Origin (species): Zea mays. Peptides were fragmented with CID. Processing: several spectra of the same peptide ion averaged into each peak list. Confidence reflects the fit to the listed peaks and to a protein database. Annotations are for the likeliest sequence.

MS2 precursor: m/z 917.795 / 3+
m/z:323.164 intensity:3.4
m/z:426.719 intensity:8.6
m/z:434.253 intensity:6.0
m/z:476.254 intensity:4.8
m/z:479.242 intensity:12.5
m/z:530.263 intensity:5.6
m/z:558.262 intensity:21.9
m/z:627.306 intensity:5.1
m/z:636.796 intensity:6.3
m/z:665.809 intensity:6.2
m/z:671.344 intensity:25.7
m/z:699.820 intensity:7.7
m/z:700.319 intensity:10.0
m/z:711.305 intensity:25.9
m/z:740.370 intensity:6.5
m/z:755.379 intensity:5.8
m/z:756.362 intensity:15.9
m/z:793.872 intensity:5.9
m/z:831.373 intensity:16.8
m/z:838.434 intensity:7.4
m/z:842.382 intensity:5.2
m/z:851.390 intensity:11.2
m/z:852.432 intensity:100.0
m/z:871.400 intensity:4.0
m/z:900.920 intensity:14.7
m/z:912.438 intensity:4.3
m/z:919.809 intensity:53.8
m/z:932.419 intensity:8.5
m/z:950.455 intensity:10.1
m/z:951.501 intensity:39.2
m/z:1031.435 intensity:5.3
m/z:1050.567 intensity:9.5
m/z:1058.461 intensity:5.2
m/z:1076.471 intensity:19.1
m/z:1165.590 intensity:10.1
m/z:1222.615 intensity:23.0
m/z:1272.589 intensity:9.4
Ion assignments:
  434.25 y4
  755.38 y7
  852.43 y8
  426.72 y8++
  951.50 y9
  476.25 y9++
  1050.57 y10
  1165.59 y11
  1222.62 y12
  740.37 y15++
  838.43 y17++
  558.26 b6
  671.34 b7
  831.37 b8
  932.42 b9
  1076.47 b11
  1272.59 b13
  1058.46 b11-H2O
  530.26 a6
Rank 1: IGGGC(cam)ILC(cam)TGSPVGSLGDVVPSAYSISK
ID confidence: very likely
Formula: C118H195N31O40S2 | Monoisotopic mass: 2750.3619 Da | Backbone bonds with an ion: 13 of 27 | Residues the ladder does not order: I1-I6, G10-S11, P12-V13, G14-L16, S22-Y24, S25-K28